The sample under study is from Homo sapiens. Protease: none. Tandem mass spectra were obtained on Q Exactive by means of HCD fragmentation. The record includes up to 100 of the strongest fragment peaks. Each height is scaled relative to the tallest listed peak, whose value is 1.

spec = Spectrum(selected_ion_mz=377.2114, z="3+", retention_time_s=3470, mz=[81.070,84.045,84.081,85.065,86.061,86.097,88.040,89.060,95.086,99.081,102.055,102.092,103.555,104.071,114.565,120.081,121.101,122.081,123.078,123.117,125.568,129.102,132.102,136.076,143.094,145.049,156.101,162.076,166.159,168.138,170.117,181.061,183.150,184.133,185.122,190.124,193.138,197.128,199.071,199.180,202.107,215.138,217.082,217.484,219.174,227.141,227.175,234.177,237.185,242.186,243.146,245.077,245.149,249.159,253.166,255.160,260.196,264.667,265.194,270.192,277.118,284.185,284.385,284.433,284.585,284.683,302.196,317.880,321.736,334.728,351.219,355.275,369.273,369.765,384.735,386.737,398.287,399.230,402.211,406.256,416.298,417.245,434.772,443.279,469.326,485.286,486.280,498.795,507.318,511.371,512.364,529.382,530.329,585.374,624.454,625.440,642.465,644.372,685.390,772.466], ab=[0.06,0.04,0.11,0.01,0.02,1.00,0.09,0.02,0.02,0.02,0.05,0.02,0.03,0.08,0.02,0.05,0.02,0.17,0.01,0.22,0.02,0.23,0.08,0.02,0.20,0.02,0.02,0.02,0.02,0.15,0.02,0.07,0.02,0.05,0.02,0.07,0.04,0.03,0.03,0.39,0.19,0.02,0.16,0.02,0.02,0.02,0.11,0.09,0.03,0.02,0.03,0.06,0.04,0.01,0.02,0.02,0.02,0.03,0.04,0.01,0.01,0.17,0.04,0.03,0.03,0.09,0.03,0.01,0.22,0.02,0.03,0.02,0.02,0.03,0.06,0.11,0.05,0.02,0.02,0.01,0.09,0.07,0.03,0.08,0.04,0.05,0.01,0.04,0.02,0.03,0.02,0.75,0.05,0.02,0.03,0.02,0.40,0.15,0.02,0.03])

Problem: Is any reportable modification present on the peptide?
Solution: No, none.

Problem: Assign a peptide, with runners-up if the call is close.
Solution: DEIKNLREL [almost certain]

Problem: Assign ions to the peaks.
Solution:
| m/z | ion |
|---|---|
| 84.045 | immonium E-H2O |
| 84.081 | immonium K-NH3 |
| 86.097 | immonium L/I |
| 88.040 | a1 |
| 102.055 | immonium E |
| 132.102 | y1 |
| 217.082 | a2 |
| 245.077 | b2 |
| 386.737 | y6^2 |
| 417.245 | y3 |
| 443.279 | y7^2 |
| 498.795 | y8-H2O^2 |
| 530.329 | y4 |
| 644.372 | y5 |
| 772.466 | y6 |

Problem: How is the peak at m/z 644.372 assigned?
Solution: Peak m/z 644.372 -> y5: the last 5 residues (NLREL), charge 1+.

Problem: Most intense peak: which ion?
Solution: m/z 86.097 = immonium L/I; the immonium ion of leucine or isoleucine.

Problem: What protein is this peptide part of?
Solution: LON peptidase N-terminal domain and RING finger protein 1 (LONRF1, Q17RB8), residues 675 to 683.